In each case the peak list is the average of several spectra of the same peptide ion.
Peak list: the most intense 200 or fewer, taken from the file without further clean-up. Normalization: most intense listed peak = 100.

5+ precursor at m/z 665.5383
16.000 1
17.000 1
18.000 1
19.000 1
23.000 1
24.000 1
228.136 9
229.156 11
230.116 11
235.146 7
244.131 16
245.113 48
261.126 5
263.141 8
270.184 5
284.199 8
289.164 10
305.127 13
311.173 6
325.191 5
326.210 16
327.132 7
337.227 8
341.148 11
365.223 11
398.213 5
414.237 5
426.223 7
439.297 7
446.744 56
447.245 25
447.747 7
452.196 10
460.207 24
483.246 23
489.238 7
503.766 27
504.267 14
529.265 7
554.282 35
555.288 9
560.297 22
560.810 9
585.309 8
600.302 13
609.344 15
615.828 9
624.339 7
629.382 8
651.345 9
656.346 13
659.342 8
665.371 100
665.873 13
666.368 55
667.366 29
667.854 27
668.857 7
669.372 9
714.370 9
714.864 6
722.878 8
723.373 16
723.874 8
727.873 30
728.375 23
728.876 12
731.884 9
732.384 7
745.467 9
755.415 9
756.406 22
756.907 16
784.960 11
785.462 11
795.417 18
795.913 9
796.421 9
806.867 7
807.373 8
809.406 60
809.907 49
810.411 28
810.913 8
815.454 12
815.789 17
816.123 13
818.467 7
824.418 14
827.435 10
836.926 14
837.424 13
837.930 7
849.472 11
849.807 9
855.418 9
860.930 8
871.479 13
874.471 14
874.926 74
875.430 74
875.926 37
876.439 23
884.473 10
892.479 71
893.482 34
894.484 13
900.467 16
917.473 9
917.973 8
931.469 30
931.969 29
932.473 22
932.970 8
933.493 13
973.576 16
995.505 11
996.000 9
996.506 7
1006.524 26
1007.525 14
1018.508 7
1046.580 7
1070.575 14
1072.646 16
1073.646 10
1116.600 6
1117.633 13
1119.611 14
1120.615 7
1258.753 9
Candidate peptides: {"KVADDAPLMERVEYMLQSQINPQLAGHGGR": 0.99}
Mods: none
Molecular formula: C142H231N43O45S2
Share of listed intensity explained: 52%
Protein: Fe/S biogenesis protein NfuA (nfuA, P63020)
Species: Escherichia coli
Order not shown by the fragments: K1-D4, P7-E13, Q23-L24, G28-R30
Assigned peaks: 228.136 [int IN]; 289.164 [y3]; 325.191 [int INP]; 398.213 [y8^2]; 414.237 [b4]; 426.223 [y4]; 446.744 [y9^2]; 447.245 [y9^2 iso1]; 447.747 [y9^2 iso2]; 483.246 [y5]; 503.766 [y10^2]; 504.267 [y10^2 iso1]; 529.265 [b5]; 554.282 [y6]; 555.288 [y6 iso1]; 600.302 [b6]; 615.828 [y12-NH3^2]; 624.339 [y12^2]; 659.342 [y13-NH3^2]; 667.854 [y13^2]; 722.878 [y14-H2O^2]; 723.373 [y14-NH3^2]; 723.874 [y14-NH3^2 iso1]; 727.873 [b13^2]; 728.375 [b13^2 iso1]; 728.876 [b13^2 iso2]; 731.884 [y14^2]; 732.384 [y14^2 iso1]; 809.406 [b14^2]; 809.907 [b14^2 iso1]; 810.411 [b14^2 iso2]; 810.913 [b14^2 iso3]; 874.926 [b15^2]; 875.430 [b15^2 iso1]; 875.926 [b15^2 iso2]; 876.439 [b15^2 iso3]; 892.479 [y9]; 893.482 [y9 iso1]; 894.484 [y9 iso2]; 931.469 [b16^2]; 931.969 [b16^2 iso1]; 932.473 [b16^2 iso2]; 932.970 [b16^2 iso3]; 995.505 [b17^2]; 996.000 [b17^2 iso1]; 996.506 [b17^2 iso2]; 1006.524 [y10]; 1007.525 [y10 iso1]; 1119.611 [y11]; 1120.615 [y11 iso1]

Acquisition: The analysed material came from Escherichia coli. Frag. method: HCD.